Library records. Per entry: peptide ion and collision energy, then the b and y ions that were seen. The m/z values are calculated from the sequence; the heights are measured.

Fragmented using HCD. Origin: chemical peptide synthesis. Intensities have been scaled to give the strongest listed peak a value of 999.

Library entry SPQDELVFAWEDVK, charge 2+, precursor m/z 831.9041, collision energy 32
(147.11 190) y(1)
(185.09 280) b(2)
(246.18 360) y(2)
(313.15 120) b(3)
(361.21 240) y(3)
(428.18 310) b(4)
(490.25 300) y(4)
(557.22 330) b(5)
(670.30 250) b(6)
(676.33 490) y(5)
(747.37 470) y(6)
(769.37 120) b(7)
(788.39 220) y(13)++
(894.44 999) y(7)
(916.44 30) b(8)
(987.48 60) b(9)
(993.50 649) y(8)
(1106.59 350) y(9)
(1235.63 230) y(10)
(1350.66 420) y(11)
(1478.72 130) y(12)

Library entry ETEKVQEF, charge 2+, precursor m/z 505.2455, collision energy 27
(166.09 999) y(1)
(231.10 140) b(2)
(295.13 110) y(2)
(358.18 20) b(6)++
(360.14 20) b(3)
(422.71 30) b(7)++
(423.19 60) y(3)
(440.72 20) y(7)++
(522.26 30) y(4)
(587.30 100) b(5)
(650.35 130) y(5)
(715.36 150) b(6)
(779.39 340) y(6)
(844.40 200) b(7)
(880.44 50) y(7)

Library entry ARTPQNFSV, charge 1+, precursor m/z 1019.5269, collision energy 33
(228.15 519) b(2)
(329.19 859) b(3)
(426.25 100) b(4)
(554.30 220) b(5)
(668.35 350) b(6)
(691.34 999) y(6)
(792.39 330) y(7)
(815.42 130) b(7)
(902.45 430) b(8)

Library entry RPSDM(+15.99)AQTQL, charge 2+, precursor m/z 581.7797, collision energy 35
(132.10 160) y(1)
(254.16 130) b(2)
(260.16 170) y(2)
(302.13 370) b(5)++
(337.65 300) b(6)++
(341.19 30) b(3)
(361.21 100) y(3)
(401.68 140) b(7)++
(452.20 370) b(8)++
(456.22 410) b(4)
(603.26 669) b(5)
(674.29 779) b(6)
(802.35 999) b(7)
(822.37 70) y(7)
(903.40 430) b(8)
(1031.46 110) b(9)

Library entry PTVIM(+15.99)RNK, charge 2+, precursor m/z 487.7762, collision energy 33
(147.11 999) y(1)
(199.11 457) b(2)
(261.16 128) y(2)
(298.18 191) b(3)
(339.19 64) y(5)++
(388.73 149) y(6)++
(411.26 42) b(4)
(414.72 42) b(7)++
(417.26 42) y(3)
(439.25 213) y(7)++
(558.30 436) b(5)
(564.29 213) y(4)
(677.38 521) y(5)
(776.44 553) y(6)
(877.49 489) y(7)

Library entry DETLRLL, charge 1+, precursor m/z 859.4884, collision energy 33
(132.10 10) y(1)
(245.08 260) b(2)
(245.19 40) y(2)
(346.12 549) b(3)
(401.29 90) y(3)
(459.21 80) b(4)
(514.37 90) y(4)
(615.31 539) b(5)
(615.42 420) y(5)
(728.39 170) b(6)
(744.46 999) y(6)

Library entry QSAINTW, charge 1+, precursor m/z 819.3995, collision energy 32
(205.10 140) y(1)
(216.10 929) b(2)
(287.14 999) b(3)
(306.14 240) y(2)
(400.22 220) b(4)
(420.19 60) y(3)
(514.26 70) b(5)
(615.31 40) b(6)